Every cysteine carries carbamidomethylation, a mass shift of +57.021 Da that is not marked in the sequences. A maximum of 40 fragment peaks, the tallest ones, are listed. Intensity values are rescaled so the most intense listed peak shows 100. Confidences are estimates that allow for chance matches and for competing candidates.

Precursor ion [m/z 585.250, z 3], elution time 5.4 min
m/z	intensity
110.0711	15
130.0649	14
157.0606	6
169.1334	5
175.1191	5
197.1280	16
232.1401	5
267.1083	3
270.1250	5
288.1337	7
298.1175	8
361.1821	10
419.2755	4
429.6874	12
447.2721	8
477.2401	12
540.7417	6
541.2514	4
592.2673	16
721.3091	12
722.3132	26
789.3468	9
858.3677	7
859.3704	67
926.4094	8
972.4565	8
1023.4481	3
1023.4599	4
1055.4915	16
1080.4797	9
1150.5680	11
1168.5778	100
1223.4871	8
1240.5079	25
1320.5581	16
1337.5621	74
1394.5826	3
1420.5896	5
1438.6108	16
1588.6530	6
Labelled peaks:
110.0711  immonium H
175.1191  y1
232.1401  y2
288.1337  a2
298.1175  b2-H2O
361.1821  y3
540.7417  y10++
789.3468  y7
926.4094  y8
1023.4599  y9
1080.4797  y10
1223.4871  y11-NH3
1240.5079  y11
1337.5621  y12
1420.5896  y13-H2O
1438.6108  y13
Ranking:
1. EWTPCGPHQGQDEGR (99%)
Formula: C72H104N24O26S | Calculated monoisotopic mass: 1752.7274 Da | Matched intensity: 36% | Bond coverage: 10 of 14 | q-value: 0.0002 | Precursor neutral mass: 1752.728 Da

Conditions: For digestion, trypsin was used. Acquisition was done on Orbitrap Fusion Lumos.